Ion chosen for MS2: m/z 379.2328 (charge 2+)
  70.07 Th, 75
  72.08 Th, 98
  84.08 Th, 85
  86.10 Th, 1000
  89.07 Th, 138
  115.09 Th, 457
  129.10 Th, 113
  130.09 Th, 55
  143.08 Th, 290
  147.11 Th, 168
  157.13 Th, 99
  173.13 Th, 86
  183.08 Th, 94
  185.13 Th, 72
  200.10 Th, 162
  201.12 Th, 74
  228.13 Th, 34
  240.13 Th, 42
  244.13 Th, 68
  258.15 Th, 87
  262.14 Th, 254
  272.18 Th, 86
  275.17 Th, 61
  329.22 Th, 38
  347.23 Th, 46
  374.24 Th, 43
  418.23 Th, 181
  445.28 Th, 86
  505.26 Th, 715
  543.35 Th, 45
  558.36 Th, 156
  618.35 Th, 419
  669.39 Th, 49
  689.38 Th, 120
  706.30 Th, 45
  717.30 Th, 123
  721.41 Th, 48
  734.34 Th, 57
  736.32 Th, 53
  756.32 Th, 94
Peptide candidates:
1. AQLAVQK (confidence 0.99)
Theoretical neutral mass: 756.4494 Da | Share of listed intensity explained: 38% | Protein: Archaeal thermosome (ths5, A0A060HJE7) | Precursor neutral mass: 756.451 Da | Order not fixed by the main ion series: A1-Q2
Peaks accounted for:
  70.07 Th, 75 unknown
  72.08 Th, 98 V immonium
  84.08 Th, 85 K-NH3 immonium
  86.10 Th, 1000 L/I immonium
  89.07 Th, 138 unknown
  115.09 Th, 457 unknown
  129.10 Th, 113 y(1)-H2O
  130.09 Th, 55 y(1)-NH3
  143.08 Th, 290 unknown
  147.11 Th, 168 y(1)
  157.13 Th, 99 unknown
  173.13 Th, 86 unknown
  183.08 Th, 94 b(2)-NH3
  185.13 Th, 72 unknown
  200.10 Th, 162 b(2)
  201.12 Th, 74 unknown
  228.13 Th, 34 unknown
  240.13 Th, 42 unknown
  244.13 Th, 68 unknown
  258.15 Th, 87 y(2)-NH3
  262.14 Th, 254 unknown
  272.18 Th, 86 unknown
  275.17 Th, 61 y(2)
  329.22 Th, 38 unknown
  347.23 Th, 46 unknown
  374.24 Th, 43 y(3)
  418.23 Th, 181 unknown
  445.28 Th, 86 y(4)
  505.26 Th, 715 unknown
  543.35 Th, 45 unknown
  558.36 Th, 156 y(5)
  618.35 Th, 419 unknown
  669.39 Th, 49 y(6)-NH3
  689.38 Th, 120 unknown
  706.30 Th, 45 unknown
  717.30 Th, 123 unknown
  721.41 Th, 48 unknown
  734.34 Th, 57 unknown
  736.32 Th, 53 unknown
  756.32 Th, 94 unknown

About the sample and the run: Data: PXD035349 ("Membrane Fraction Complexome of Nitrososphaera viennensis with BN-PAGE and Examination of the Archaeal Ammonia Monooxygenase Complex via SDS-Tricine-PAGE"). The sample originates from Nitrososphaera viennensis EN76. Sample details: strain: EN76; material: membrane fraction; medium: freshwater medium with ammonium chloride and pyruvate; setting: continuous bioreactor culture; extract: n-dodecyl-beta-D-maltoside solubilised membrane proteins, gel bands. The digesting enzyme was trypsin. Spectra were acquired on Q Exactive HF. Note that fragments of known charge are reported as if singly charged.